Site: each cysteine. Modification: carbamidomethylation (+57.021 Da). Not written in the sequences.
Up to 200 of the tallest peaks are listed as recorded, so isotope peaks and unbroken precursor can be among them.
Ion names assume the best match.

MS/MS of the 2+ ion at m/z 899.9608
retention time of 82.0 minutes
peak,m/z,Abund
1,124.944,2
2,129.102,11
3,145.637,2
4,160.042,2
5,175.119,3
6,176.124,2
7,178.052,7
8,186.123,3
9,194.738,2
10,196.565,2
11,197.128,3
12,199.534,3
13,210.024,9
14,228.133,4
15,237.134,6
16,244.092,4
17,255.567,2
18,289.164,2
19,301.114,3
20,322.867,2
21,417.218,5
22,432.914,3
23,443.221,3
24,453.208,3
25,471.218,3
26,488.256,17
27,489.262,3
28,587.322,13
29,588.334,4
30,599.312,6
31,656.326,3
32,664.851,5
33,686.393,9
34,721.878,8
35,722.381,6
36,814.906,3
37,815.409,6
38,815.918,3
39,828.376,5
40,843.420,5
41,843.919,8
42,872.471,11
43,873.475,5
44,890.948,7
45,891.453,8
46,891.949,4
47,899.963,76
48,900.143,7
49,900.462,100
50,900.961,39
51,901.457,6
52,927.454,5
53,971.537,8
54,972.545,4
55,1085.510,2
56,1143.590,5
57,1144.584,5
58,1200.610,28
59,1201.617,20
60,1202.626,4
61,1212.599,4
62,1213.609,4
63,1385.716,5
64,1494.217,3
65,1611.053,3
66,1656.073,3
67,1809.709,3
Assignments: 175.119 -> y1+ +R | 289.164 -> y2+ +N | 417.218 -> y3+ +Q | 488.256 -> y4+ +A | 587.322 -> y5+ +V | 686.393 -> y6+ +V | 872.471 -> y7+ +W | 971.537 -> y8+ +V | 1143.590 -> y10+ +GD | 1200.610 -> y11+ +G | 664.851 -> y12++ +K | 1385.716 -> y13+ +G | 721.878 -> y14++ +G | 814.906 -> y16++ +GE | 843.420 -> y17++ +G | 228.133 -> b3+ +LGG | 471.218 -> b6+ +EGG | 599.312 -> b7+ +K | 656.326 -> b8+ +G | 828.376 -> b10+ +GD | 927.454 -> b11+ +V | 1212.599 -> b13+ +WV | 453.208 -> b6-H2O+ | 443.221 -> a6+ | 890.948 -> prec-H2O++ | 899.963 -> prec++ | 186.123 -> int. GK | 244.092 -> int. GGE | 301.114 -> int. GGEG | 489.262 -> y4+ isotope | 722.381 -> y14++ isotope | 815.409 -> y16++ isotope | 843.919 -> y17++ isotope | 873.475 -> y7+ isotope | 891.453 -> prec-H2O++ isotope | 891.949 -> prec-H2O++ 2nd isotope | 900.462 -> prec++ isotope | 900.961 -> prec++ 2nd isotope | 901.457 -> prec++ 3rd isotope | 972.545 -> y8+ isotope | 1144.584 -> y10+ isotope | 1201.617 -> y11+ isotope | 1202.626 -> y11+ 2nd isotope | 1213.609 -> b13+ isotope
First choice: LGGEGGKGGDVWVVAQNR, 99%
Modified residues: none; Calculated monoisotopic mass: 1797.9122 Da; Mass error: -2.9 ppm; Share of listed intensity explained: 85%; Bonds covered: 16 of 17; Protein: GTP-binding protein 10 (GTPBP10, A4D1E9); Residues: 35-52; Taxon: Homo sapiens; Observed mass: 1797.907 Da; Stretches of unproven order: G9-D10

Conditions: Organisms in this study: Homo sapiens and Mus musculus. Cleavage enzyme: trypsin. Mass spectrometer: Q Exactive.